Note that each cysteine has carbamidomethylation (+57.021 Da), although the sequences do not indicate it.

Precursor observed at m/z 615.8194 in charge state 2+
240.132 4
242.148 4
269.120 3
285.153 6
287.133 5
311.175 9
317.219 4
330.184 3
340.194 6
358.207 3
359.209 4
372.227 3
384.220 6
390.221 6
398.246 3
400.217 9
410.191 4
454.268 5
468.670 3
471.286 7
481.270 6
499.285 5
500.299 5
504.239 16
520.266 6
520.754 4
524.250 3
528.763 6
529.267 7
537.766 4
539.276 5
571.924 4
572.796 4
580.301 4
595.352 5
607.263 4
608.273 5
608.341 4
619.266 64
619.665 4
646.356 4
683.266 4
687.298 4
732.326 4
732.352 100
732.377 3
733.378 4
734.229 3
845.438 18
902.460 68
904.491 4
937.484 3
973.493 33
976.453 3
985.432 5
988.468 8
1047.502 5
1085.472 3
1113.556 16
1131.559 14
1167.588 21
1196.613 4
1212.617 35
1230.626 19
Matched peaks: b3-H2O 240.132, internal-AGL 242.148, internal-GTAG 287.133, b4-H2O 311.175, b6-H2O 481.270, b6 499.285, y4 504.239, y10-H2O^2 528.763, y10-NH3^2 529.267, y10^2 537.766, y5 619.266, y6 732.352, y7 845.438, y8 902.460, y9 973.493, y11-H2O 1113.556, y11 1131.559, prec 1230.626
Sequence: VGTAGLLDDVDR
Confidence in the match: high, 99%
Other candidates: n/a
Monoisotopic mass: 1229.6252 Da
Precursor mass error: -0.8 ppm
Protein match: Outer membrane protein assembly factor BamA (bamA, A0A0H3C9L0)
Protein positions: 714-725
Taxon: Caulobacter vibrioides
Cleavage: one end was not made by the enzyme

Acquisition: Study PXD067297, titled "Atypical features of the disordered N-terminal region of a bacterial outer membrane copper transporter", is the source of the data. Sample origin: Caulobacter vibrioides NA1000. The sample: strain: NA1000; medium: PYE. The digest was prepared with trypsin. Instrument used: timsTOF Pro.